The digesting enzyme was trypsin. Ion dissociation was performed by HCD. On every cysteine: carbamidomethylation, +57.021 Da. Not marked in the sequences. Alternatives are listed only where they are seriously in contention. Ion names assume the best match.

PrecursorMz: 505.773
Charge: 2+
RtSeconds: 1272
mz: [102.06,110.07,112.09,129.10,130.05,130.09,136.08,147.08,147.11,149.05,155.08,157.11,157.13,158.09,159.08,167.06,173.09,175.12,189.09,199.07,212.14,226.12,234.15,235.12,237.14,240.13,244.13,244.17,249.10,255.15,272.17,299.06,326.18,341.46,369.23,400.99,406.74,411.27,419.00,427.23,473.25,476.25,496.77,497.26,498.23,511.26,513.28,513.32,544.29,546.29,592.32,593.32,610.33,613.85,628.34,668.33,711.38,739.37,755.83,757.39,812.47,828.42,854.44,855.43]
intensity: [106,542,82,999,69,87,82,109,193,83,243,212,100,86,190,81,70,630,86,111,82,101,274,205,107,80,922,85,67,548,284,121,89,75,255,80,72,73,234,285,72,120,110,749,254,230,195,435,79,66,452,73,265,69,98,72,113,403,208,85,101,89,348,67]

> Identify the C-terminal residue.
R (arginine).

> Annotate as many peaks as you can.
102.06 immonium E, 112.09 immonium R-NH3, 157.11 y1-H2O, 158.09 y1-NH3, 175.12 y1, 237.14 b2-NH3, 255.15 y2-NH3, 272.17 y2, 326.18 y3-NH3, 496.77 parent-H2O 2+, 497.26 parent-NH3 2+, 498.23 b4, 513.32 y5, 610.33 y6-H2O, 628.34 y6, 668.33 b6, 711.38 a7, 739.37 b7, 757.39 y7, 854.44 y8

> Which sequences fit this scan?
1. RPEDAVAPR - 99%